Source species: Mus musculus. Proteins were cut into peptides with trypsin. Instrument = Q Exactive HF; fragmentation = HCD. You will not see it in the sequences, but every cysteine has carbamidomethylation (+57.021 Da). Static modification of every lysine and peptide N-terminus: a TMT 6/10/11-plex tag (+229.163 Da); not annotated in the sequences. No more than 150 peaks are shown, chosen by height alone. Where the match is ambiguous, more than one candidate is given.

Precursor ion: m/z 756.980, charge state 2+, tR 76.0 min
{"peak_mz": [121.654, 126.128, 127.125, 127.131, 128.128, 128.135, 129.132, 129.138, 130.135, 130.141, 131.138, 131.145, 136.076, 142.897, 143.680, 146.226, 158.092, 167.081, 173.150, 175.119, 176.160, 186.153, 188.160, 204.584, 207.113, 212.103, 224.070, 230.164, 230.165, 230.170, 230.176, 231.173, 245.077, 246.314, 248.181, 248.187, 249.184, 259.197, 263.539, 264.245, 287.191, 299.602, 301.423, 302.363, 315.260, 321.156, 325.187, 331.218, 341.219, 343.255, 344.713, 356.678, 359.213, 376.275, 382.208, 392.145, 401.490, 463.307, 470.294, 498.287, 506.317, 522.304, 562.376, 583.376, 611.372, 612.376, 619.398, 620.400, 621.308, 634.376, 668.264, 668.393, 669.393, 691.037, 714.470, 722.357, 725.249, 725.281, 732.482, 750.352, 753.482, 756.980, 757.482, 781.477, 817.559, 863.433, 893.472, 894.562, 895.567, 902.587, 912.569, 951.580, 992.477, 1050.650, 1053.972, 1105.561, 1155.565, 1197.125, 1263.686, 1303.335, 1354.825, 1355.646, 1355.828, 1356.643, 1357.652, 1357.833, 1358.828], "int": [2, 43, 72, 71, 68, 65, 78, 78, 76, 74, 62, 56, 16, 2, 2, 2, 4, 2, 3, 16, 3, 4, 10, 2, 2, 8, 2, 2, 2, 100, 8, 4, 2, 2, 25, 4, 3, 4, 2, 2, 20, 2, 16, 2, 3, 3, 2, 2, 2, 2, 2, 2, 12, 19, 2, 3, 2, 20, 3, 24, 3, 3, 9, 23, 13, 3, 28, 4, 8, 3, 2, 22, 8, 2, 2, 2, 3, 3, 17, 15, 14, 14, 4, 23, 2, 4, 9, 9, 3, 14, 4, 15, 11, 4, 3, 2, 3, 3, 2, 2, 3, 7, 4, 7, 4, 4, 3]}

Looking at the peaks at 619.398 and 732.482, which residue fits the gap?
The gap comes to 113.084. The residue that fits is leucine or isoleucine (L/I), residue mass 113.084.

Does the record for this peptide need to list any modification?
No modifications to list.

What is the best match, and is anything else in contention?
GPNIGLIGVSK
Match probability: 0.99
Next best: n/a

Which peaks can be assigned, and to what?
376.275 [y1]; 463.307 [y2]; 562.376 [y3]; 619.398 [y4]; 732.482 [y5]; 902.587 [y7]; 287.191 [b1]; 498.287 [b3]; 611.372 [b4]; 668.393 [b5]; 781.477 [b6]; 894.562 [b7]; 951.580 [b8]; 1050.650 [b9]; 714.470 [y5-H2O]; 259.197 [a1]; 470.294 [a3]; 583.376 [a4]; 753.482 [a6]; 756.980 [precursor++]; 325.187 [internal PNI]; 341.219 [internal GLIG]; 382.208 [internal PNIG]; 230.170 [tag ion]; 126.128 [reporter ion]; 127.125 [reporter ion]; 127.131 [reporter ion]; 128.128 [reporter ion]; 128.135 [reporter ion]; 129.132 [reporter ion]; 129.138 [reporter ion]; 130.135 [reporter ion]; 130.141 [reporter ion]; 131.138 [reporter ion]; 131.145 [reporter ion]; 231.173 [tag ion M+1]; 612.376 [b4 M+1]; 620.400 [y4 M+1]; 669.393 [b5 M+1]; 757.482 [precursor++ M+1]; 895.567 [b7 M+1]
Further peaks fit a co-eluting peptide: EFDEIELAYR (2+, m/z 757.39): 175.119 [y1]; 522.304 [y4]; 621.308 [b3]; 750.352 [b4]; 863.433 [b5]; 893.472 [y7]; 992.477 [b6]; 1105.561 [b7]; 1155.565 [y9]